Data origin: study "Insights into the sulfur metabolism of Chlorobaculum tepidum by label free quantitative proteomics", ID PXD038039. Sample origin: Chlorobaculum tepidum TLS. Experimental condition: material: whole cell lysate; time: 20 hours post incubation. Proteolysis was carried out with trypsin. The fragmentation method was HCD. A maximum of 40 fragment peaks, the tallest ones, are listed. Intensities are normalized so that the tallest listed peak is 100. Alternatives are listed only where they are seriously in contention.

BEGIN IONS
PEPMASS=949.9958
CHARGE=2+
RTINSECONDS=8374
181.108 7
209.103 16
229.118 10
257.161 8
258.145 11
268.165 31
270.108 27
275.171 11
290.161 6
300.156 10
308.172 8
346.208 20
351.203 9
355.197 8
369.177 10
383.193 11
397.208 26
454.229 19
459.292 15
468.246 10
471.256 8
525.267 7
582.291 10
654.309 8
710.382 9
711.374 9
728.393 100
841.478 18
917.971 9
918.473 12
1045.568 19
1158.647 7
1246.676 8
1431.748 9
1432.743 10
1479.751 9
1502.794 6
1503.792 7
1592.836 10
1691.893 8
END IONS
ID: PAVEAGESLGFLPGDLAQK
Conf.: 0.99
Next best: none
Modifications: none
Chemical formula: C85H135N21O28
Cleavages seen: 12 of 18
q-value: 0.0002
Protein match: PhoH-like protein (CT1259, Q8KCZ8)
Residues: 165-183
Taxon: Chlorobaculum tepidum
Neutral mass: 1897.977 Da
Marked peaks:
* 275.171 = y2
* 346.208 = y3
* 459.292 = y4
* 728.393 = y7
* 841.478 = y8
* 1045.568 = y10
* 1158.647 = y11
* 1431.748 = y14
* 1502.794 = y15
* 268.165 = b3
* 397.208 = b4
* 468.246 = b5
* 525.267 = b6
* 654.309 = b7
* 257.161 = y2-18
* 258.145 = y2-17
* 710.382 = y7-18
* 711.374 = y7-17
* 229.118 = int. VE
* 270.108 = int. PGD
* 300.156 = int. AVE
* 383.193 = int. LPGD
* 454.229 = int. PGDLA
* 582.291 = int. PGDLAQ
* 1432.743 = y14 iso1
* 1503.792 = y15 iso1